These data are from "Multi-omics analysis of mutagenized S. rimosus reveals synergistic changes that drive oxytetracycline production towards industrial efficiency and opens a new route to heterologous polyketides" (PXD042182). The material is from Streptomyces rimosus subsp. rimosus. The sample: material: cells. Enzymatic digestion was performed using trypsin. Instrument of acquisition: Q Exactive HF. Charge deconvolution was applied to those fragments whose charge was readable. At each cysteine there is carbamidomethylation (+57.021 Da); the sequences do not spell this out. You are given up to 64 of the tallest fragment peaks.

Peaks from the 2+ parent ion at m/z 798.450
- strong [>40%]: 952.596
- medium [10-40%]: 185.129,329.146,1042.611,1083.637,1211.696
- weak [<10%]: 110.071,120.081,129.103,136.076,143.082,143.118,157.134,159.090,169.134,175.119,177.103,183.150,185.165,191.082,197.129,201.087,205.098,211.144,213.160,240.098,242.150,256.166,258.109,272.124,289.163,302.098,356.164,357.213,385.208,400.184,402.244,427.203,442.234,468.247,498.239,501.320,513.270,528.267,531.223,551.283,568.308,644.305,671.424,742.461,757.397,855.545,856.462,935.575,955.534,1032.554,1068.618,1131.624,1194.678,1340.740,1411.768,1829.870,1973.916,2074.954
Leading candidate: LAAEQMPLAGLVLNR (99%)
Elemental formula: C70H122N20O20S | Intensity explained: 69% | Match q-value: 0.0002 | Protein match: Arsenical pump-driving ATPase (arsA2, A0ABY3Z231) | Location: 302-316
Labelled peaks:
952.596 → y9+
1083.637 → y10+
185.129 → b2+
329.146 → int AEQ
1211.696 → y11+
175.119 → y1+
671.424 → y6+
742.461 → y7+
256.166 → b3+
201.087 → int AE
258.109 → int EQ
385.208 → b4+
402.244 → y3+
513.270 → b5+
157.134 → a2+
272.124 → int AAE
211.144 → int PL
240.098 → int EQ-H2O
183.150 → int PL-CO
935.575 → y9-NH3+
855.545 → y8+
400.184 → int AAEQ
185.165 → int LV-CO
143.082 → int AA
289.163 → y2+
242.150 → int LAG
501.320 → y4+
1411.768 → y13+
213.160 → int LV
644.305 → b6+
1340.740 → y12+
357.213 → a4+